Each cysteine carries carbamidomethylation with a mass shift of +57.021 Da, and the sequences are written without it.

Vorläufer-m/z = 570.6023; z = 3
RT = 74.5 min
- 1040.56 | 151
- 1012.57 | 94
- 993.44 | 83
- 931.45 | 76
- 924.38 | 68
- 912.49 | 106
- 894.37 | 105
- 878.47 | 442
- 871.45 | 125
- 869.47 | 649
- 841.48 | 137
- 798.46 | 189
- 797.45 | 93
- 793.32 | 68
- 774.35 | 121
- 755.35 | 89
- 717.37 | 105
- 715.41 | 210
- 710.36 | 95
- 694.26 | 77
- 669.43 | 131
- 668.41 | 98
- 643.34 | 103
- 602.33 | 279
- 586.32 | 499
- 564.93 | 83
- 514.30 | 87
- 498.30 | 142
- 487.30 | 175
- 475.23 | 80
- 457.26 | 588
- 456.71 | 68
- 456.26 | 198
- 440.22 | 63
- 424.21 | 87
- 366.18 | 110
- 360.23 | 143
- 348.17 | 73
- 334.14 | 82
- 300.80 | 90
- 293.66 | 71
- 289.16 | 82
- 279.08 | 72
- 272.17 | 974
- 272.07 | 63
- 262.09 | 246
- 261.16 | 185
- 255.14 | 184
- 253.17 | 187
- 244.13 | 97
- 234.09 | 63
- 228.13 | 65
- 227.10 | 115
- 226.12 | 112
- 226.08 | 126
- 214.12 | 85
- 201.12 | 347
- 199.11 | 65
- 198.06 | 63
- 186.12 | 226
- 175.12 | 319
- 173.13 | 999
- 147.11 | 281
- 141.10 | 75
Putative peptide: SIM[+15.9949]MDGKDVMPEVNK (prob. 0.65); or SIMM[+15.9949]DGKDVMPEVNK (prob. 0.30)
Protein match: Glucose-6-phosphate isomerase (Gpi, Q6P6V0)
Residues: 110-124
Protein's organism: Rattus norvegicus
Observed mass: 1708.785 Da
Annotation, taking the likeliest candidate:
y1: 147.11
y2: 261.16
y3: 360.23
y5: 586.32
y5++: 293.66
y6: 717.37
y8: 931.45
y13++: 755.35
b2: 201.12
b8: 894.37
b9: 993.44
y2-NH3: 244.13
a2: 173.13
precursor-NH3+++: 564.93
Probably mixed in: IRIDELEPR, 2+, precursor 570.82. Ions: y1 175.12, y2 272.17, b4 498.30, y4 514.30, y5 643.34, b7 869.47, y7 871.45

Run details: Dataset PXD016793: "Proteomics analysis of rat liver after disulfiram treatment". The sample comes from Rattus norvegicus. Sample details: strain: Sprague-Dawley; material: liver; treatment: disulfiram; dose: 100 mg/kg body weight; medium: standard diet; time: 12 weeks. Digestion: trypsin. Instrument: Q Exactive; fragmentation: HCD.